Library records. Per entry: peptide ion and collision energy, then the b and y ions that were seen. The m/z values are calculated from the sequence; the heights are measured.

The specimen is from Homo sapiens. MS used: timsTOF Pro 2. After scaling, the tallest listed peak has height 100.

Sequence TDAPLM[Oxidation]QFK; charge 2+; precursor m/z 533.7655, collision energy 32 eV
217.0819	100	b2
288.1190	81	b3
498.2558	44	b5
569.2752	31	y4
645.2913	60	b6
682.3593	57	y5
779.4120	18	y6
850.4492	62	y7
920.4182	69	b8
965.4761	64	y8

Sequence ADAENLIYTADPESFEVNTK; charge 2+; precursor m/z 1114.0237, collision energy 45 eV
501.1940	97	b5
614.2780	92	b6
727.3621	81	b7
737.3828	92	y6
890.4254	68	b8
991.4731	6	b9
1050.5103	100	y9
1165.5371	79	y10
1177.5371	38	b11
1500.6853	14	y13

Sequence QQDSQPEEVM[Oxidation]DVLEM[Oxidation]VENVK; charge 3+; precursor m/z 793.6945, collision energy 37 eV
257.1244	75	b2
489.2667	38	y4
587.2420	56	b5
588.3351	68	y5
596.2999	100	y10 2+
735.3705	36	y6
813.3373	81	b7

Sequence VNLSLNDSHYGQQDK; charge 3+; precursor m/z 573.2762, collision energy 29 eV
214.1186	43	b2
262.1397	9	y2
327.2027	33	b3
481.7200	53	y8 2+
539.2334	3	y9 2+
575.2784	54	y5
596.2549	73	y10 2+
652.7969	79	y11 2+
696.3129	48	y12 2+
738.3417	54	y6
752.8550	100	y13 2+
756.3887	31	b7
809.8764	94	y14 2+
875.4006	41	y7
962.4326	23	y8
1077.4596	6	y9
1191.5026	15	y10
1391.6187	37	y12

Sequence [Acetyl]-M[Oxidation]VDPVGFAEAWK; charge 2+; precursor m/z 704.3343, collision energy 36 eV
404.1486	100	b3
404.2292	41	y3
533.2719	63	y4
604.3090	28	y5
804.3597	17	b7
808.3988	73	y7
907.4672	24	y8
1004.4393	29	b9
1004.5200	45	y9
1218.6154	21	y11

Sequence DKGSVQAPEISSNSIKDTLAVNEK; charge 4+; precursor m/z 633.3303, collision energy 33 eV
308.1585	100	b6 2+
487.2511	64	b5
513.2667	27	b10 2+
560.3038	45	y5
615.3097	49	b6
686.3468	93	b7
753.3939	40	y14 2+
774.4356	53	y7
889.4625	45	y8
922.9836	99	y17 2+
929.4631	61	b18 2+
958.5022	39	y18 2+
1017.5575	7	y9
1025.5262	23	b10

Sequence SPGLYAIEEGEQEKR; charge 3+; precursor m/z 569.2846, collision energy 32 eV
355.1976	72	b4
502.7358	85	y8 2+
560.3151	62	y4
589.2980	59	b6
594.7964	86	y10 2+
689.3577	46	y5
746.3792	100	y6
761.3808	89	y13 2+
875.4218	45	y7
1004.4644	73	y8
1117.5483	41	y9

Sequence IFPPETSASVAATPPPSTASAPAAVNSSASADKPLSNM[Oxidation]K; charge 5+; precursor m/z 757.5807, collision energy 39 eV
353.1836	66	y6 2+
417.2311	55	y7 2+
474.7446	17	y8 2+
495.2231	71	y4
705.3600	46	y6
782.8854	68	y15 2+
818.4040	100	y16 2+
833.4550	61	y7
843.4247	43	b8
853.9225	73	y17 2+
902.4489	83	y18 2+
930.4567	27	b9
948.4819	73	y8
1029.5251	71	b10
1100.5623	56	b11
1106.5510	41	y10
1264.6201	46	y12
1272.6471	24	b13
1465.6952	26	y14